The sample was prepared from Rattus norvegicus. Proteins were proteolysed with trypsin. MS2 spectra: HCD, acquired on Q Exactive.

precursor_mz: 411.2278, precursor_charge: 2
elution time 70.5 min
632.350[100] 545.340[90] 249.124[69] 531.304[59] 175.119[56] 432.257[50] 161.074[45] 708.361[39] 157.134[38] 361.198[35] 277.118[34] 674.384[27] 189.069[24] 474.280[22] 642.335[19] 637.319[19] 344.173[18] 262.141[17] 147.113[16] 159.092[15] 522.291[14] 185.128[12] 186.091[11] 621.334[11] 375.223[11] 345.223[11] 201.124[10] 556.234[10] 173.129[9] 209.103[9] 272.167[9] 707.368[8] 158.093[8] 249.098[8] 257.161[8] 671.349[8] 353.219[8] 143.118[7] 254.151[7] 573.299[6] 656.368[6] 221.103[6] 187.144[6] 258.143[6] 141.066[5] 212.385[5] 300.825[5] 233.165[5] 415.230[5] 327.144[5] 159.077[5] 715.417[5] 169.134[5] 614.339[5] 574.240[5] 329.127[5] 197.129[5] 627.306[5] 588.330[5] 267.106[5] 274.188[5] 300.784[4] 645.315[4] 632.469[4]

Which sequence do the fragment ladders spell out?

Precursor at m/z 411.2278 and 2+, hence neutral mass 820.441 Da.

y ladder from the C-terminus, baseline water + proton = 19.018:
y1 175.119: +156.101 = R
y2 274.188: +99.069 = V
y3 345.223: +71.035 = A
y4 432.257: +87.034 = S
y5 545.340: +113.083 = L/I
y6 674.384: +129.044 = E
Final y -> MH+: 147.06 = F

Answer: the peptide is FEISAVR, with calculated mass 820.444 Da. These steps cannot tell L from I.

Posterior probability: 0.99
Peaks accounted for:
y1+ 175.119
y2+ 274.188
y3+ 345.223
y4+ 432.257
y5+ 545.340
y6+ 674.384
b2+ 277.118
y1-NH3+ 158.093
y2-NH3+ 257.161
y4-NH3+ 415.230
y6-H2O+ 656.368
a2+ 249.124
internal SAV 258.143